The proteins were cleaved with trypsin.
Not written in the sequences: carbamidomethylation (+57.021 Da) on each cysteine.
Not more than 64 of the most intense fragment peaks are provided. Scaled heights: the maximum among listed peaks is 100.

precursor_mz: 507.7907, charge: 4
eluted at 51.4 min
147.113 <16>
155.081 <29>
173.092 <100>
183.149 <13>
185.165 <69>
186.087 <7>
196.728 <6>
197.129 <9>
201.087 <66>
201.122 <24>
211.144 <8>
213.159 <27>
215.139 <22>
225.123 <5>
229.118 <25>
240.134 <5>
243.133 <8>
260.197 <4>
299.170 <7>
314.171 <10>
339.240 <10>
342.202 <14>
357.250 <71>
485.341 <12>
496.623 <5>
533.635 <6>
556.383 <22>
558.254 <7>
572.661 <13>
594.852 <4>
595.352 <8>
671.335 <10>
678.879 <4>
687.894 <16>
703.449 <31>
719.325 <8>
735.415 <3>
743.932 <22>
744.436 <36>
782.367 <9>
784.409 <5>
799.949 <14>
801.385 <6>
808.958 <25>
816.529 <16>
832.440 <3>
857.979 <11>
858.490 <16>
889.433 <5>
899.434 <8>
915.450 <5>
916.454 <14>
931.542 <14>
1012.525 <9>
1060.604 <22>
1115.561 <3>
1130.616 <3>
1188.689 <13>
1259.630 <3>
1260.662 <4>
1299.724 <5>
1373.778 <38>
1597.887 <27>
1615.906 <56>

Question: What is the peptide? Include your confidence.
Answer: AELVELGQKEDLFAKPIK
Match confidence: 99%

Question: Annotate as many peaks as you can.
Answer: y1 = 147.113 | y2 = 260.197 | y3 = 357.250 | y4 = 485.341 | y5 = 556.383 | y6 = 703.449 | y7 = 816.529 | y9 = 1060.604 | y10 = 1188.689 | y10^2+ = 594.852 | y12 = 1373.778 | y13^2+ = 743.932 | y14 = 1615.906 | b2 = 201.087 | b3 = 314.171 | y3-18 = 339.240 | y11-17 = 1299.724 | y12-17^2+ = 678.879 | y13-17^2+ = 735.415 | y14-18 = 1597.887 | y14-17^2+ = 799.949 | a2 = 173.092 | int(PI-28) = 183.149 | int(LV-28) = 185.165 | int(GQ) = 186.087 | int(VE-28) = 201.122 | int(PI) = 211.144 | int(LV) = 213.159 | int(EL-28) = 215.139 | int(EL-18) = 225.123 | int(VE) = 229.118 | int(EL) = 243.133 | int(LGQ) = 299.170 | int(ELV) = 342.202 | y13^2+ isotope = 744.436

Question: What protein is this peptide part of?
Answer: ABM domain-containing protein (SMACR_08212, A0A8S8ZF44), residues 75 to 92.

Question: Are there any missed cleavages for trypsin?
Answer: 1, namely after K9.

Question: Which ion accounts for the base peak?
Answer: That peak, m/z 173.092, is a2: the first 2 residues (AE), charge 1+, minus CO.